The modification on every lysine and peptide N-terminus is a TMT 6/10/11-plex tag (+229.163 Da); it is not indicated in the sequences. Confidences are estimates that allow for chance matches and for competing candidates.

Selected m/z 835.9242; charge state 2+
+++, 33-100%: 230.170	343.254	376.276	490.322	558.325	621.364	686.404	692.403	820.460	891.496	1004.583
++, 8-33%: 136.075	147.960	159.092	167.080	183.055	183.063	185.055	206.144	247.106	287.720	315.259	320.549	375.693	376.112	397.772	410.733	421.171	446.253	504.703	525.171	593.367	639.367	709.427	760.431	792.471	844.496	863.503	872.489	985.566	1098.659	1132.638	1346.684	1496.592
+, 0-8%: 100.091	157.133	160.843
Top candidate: LFMAQALQEYNN, 0.99
Mass error: +0.1 ppm
Backbone bonds with an ion: 9 of 11
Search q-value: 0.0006
Precursor neutral mass: 1669.834 Da
Residues whose order the peaks leave open: E9-Y10
Marked peaks:
136.075: Y immonium
230.170: tag ion
247.106: y2
315.259: a1
343.254: b1
421.171: internal QEY
490.322: b2
593.367: a3
621.364: b3
692.403: b4
820.460: b5
863.503: a6
891.496: b6
1004.583: b7
1132.638: b8

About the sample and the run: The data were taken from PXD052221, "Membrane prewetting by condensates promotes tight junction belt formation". Biological source: Canis lupus familiaris. Recorded for this sample: strain: MDCK-II. Digestion enzyme: trypsin. Instrument = Orbitrap Fusion Lumos.